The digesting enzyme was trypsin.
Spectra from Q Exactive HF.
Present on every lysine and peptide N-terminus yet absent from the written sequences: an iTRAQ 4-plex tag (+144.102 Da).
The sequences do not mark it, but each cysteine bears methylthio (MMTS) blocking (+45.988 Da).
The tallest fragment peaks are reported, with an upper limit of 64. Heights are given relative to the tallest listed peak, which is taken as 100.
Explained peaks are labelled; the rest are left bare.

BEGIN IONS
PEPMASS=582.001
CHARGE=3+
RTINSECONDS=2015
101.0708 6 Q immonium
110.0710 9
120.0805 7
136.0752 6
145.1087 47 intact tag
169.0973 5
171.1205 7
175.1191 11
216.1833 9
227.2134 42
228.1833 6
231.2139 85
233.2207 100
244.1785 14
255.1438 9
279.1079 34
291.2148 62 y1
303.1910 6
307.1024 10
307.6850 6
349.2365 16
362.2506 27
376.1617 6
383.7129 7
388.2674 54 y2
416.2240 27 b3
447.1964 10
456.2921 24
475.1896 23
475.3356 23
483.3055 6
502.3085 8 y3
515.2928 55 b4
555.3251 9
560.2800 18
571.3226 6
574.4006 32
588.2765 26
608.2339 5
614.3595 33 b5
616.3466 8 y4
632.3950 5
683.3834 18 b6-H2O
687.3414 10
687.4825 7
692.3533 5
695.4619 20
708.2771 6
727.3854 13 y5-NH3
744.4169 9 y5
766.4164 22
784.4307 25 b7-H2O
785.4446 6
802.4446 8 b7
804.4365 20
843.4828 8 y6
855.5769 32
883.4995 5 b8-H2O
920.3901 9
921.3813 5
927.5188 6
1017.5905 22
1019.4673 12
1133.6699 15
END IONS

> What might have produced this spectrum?
- AAEVVSTVVQNNPK [99%]

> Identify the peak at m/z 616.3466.
The peak at m/z 616.3466 is the ion y4, which here means the last 4 residues (NNPK), charge 1+.

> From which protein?
TOG domain-containing protein (TRITD_5Bv1G233580, A0A9R0XLS5, Triticum turgidum), residues 128 to 141; it is shared, with other genes numbering 3.

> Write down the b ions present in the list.
b3, b4, b5 and b7.

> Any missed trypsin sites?
No.